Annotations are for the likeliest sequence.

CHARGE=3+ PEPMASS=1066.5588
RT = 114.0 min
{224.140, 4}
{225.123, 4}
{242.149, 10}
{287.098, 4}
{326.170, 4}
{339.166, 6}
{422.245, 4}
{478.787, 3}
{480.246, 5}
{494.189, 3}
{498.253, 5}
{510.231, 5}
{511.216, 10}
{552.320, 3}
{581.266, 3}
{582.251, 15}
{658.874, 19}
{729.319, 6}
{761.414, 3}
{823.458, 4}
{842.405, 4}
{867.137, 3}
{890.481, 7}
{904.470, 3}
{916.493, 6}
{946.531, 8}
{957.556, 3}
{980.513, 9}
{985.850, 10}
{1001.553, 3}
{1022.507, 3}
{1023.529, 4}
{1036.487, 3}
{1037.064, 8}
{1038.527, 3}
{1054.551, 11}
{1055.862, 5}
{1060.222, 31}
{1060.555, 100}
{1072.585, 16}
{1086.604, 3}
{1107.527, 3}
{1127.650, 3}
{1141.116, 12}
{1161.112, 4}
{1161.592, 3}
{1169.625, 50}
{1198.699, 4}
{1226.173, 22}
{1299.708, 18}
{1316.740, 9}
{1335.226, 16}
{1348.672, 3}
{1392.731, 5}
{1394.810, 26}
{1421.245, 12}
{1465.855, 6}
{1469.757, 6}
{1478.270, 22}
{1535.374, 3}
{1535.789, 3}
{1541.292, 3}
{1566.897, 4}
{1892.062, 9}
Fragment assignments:
y(7)(2+)	422.245
y(8)(2+)	478.787
y(9)(2+)	552.320
y(11)	1316.740
y(11)(2+)	658.874
y(14)(2+)	823.458
y(15)(2+)	916.493
y(16)(2+)	980.513
y(17)(2+)	1037.064
y(18)(2+)	1072.585
y(19)(2+)	1141.116
y(20)(2+)	1169.625
y(21)(2+)	1226.173
y(22)(2+)	1299.708
y(23)(2+)	1335.226
y(24)(2+)	1392.731
y(25)(2+)	1421.245
y(26)(2+)	1478.270
y(26)(3+)	985.850
b(2)	242.149
y(9)-NH3	1086.604
y(20)-NH3(2+)	1161.112
y(26)-NH3(2+)	1469.757
b(2)-H2O	224.140
b(2)-NH3	225.123
b(3)-NH3	339.166
b(5)-H2O	510.231
b(5)-NH3	511.216
b(6)-H2O	581.266
b(6)-NH3	582.251
b(7)-NH3	729.319
b(8)-NH3	842.405
b(10)-NH3	1036.487
b(11)-NH3	1107.527
b(13)-NH3	1348.672
b(19)-H2O(2+)	1038.527
parent-H2O(3+)	1060.222
parent-NH3(3+)	1060.555
internal NGD	287.098
Proposed sequence: QLNGDAFIGHALQWTLDNVFLSTPNLRR as its M+1 isotope
ID confidence: 90%
Modifications: none
Cleavages seen: 17 of 27
From protein: Collagen alpha-6(VI) chain (COL6A6, A6NMZ7)
Species: Homo sapiens
Measured neutral mass: 3196.655 Da (M+1 peak)

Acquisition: Material from Homo sapiens was analysed. Recorded for this sample: material: lung tissue; clinical group: lung adenocarcinoma tumor; method: nanoLC-MS/MS, Q Exactive Plus, data-dependent, label-free. Enzymatic digestion was performed using trypsin. Fragmentation used: HCD.